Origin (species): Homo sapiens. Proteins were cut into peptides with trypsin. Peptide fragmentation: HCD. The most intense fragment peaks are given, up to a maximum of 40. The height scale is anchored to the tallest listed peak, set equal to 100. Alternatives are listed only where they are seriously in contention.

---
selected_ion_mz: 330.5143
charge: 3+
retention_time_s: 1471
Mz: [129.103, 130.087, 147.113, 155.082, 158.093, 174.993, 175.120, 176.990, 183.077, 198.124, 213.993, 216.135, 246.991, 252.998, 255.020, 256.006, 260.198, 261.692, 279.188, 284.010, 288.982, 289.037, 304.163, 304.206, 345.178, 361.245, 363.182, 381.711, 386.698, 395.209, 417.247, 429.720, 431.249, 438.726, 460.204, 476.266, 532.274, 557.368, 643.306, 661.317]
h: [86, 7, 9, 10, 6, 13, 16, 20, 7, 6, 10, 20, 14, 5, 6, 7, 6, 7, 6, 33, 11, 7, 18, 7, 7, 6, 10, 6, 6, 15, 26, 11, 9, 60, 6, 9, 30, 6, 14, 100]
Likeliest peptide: unidentified
Observed mass: 988.521 Da